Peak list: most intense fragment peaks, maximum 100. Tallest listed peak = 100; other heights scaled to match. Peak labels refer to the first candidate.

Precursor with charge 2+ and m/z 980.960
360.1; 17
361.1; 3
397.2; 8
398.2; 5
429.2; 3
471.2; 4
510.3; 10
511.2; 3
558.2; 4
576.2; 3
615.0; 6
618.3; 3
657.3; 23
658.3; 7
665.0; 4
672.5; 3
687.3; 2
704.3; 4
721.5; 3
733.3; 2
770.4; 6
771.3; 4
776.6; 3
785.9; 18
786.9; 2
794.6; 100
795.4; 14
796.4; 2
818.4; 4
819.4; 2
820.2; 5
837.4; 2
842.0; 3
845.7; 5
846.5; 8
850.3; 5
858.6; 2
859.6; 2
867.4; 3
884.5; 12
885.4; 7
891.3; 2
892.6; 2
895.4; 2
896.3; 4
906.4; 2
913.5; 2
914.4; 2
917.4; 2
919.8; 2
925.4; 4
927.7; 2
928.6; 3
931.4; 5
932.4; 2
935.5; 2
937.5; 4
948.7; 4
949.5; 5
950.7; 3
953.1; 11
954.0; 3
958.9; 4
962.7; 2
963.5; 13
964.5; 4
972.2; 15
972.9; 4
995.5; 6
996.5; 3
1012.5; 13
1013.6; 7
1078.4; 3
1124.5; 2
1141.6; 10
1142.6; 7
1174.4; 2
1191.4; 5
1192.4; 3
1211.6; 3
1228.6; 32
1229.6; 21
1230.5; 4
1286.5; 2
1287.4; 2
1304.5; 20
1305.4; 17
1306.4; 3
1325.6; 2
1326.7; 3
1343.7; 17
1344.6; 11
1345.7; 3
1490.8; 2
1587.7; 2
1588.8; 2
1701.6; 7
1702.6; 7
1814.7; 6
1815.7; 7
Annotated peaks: y3 +HIK = 397.2, y4 +L = 510.3, y5 +F = 657.3, y6 +L = 770.4, y7 +N = 884.5, y8 +Q = 1012.5, y9 +E = 1141.6, y10 +S = 1228.6, y11 +D = 1343.7, y12 +F = 1490.8, y13 +P = 1587.7, y13++ = 794.6, b4 = 471.2, b5 +F = 618.3, b6 +D = 733.3, b7 +S = 820.2, b10 +EQN = 1191.4, b11 +L = 1304.5, b14 +FLH = 1701.6, b15 +I = 1814.7, y7-NH3 = 867.4, y8-NH3 = 995.5, y9-NH3 = 1124.5, y10-NH3 = 1211.6, y11-H2O = 1325.6, y11-NH3 = 1326.7, b10-NH3 = 1174.4, b11-H2O = 1286.5, b11-NH3 = 1287.4, y13-H2O++ or y13-NH3++ = 785.9, p-H2O++ = 972.2, y4 iso1 = 511.2, y5 iso1 = 658.3, y6 iso1 = 771.3, y7 iso1 = 885.4, y8-NH3 iso1 = 996.5, y8 iso1 = 1013.6, y9 iso1 = 1142.6, b10 iso1 = 1192.4, y10 iso1 = 1229.6, b11 iso1 = 1305.4, y11 iso1 = 1344.6, y13 iso1 = 1588.8, b14 iso1 = 1702.6, b15 iso1 = 1815.7
Peptide candidates:
1. C(+39.99)TEPFDSEQNLFLHIK | leaning
Measured neutral mass: 1959.905 Da

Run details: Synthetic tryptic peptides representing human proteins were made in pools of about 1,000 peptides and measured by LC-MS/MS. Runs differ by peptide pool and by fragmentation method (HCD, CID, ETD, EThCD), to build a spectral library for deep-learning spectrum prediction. Experimental condition: run type: standard; material: synthetic tryptic peptide pool. Mass spectrometer Orbitrap Fusion ETD, fragmentation CID. Low-resolution MS/MS; allow 0.5 m/z on fragment masses. No biological sample was used; the peptides were synthesised.